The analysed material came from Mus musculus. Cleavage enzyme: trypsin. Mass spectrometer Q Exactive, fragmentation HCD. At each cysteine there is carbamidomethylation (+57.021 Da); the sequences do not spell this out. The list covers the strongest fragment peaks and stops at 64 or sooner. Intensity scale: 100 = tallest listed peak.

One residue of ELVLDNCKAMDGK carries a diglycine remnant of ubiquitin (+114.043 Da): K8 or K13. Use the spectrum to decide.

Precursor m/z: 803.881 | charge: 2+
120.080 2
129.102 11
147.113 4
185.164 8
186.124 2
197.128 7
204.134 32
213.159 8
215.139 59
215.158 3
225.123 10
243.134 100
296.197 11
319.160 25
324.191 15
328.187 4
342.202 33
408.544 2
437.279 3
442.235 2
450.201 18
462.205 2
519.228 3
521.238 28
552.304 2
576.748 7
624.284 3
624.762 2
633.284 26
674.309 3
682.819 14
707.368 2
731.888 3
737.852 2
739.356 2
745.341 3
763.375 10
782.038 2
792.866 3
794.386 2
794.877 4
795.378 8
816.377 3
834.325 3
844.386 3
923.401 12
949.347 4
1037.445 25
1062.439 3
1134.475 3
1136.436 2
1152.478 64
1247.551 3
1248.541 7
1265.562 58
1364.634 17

The site that agrees with y2 at 204.134, y3 at 319.160 and y5 at 521.238 is K8 and not K13. The location is K8: ELVLDNCK(+114.04)AMDGK.

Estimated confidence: 99%
Fragment ions: y1-H2O 129.102; y1 147.113; internal-LV-CO 185.164; y2-H2O 186.124; y2 204.134; internal-LV 213.159; a2 215.139; b2-H2O 225.123; b2 243.134; y3 319.160; b3-H2O 324.191; internal-VLD 328.187; b3 342.202; b4-H2O 437.279; y4 450.201; y7(2+) 462.205; y8(2+) 519.228; y5 521.238; b5-H2O 552.304; y10-H2O(2+) 624.284; y10(2+) 633.284; y11-NH3(2+) 674.309; y11(2+) 682.819; y12(2+) 739.356; y6 763.375; precursor-H2O(2+) 794.877; b7 844.386; y7 923.401; y8 1037.445; y9-H2O 1134.475; y9 1152.478; y10-H2O 1247.551; y10-NH3 1248.541; y10 1265.562; y11 1364.634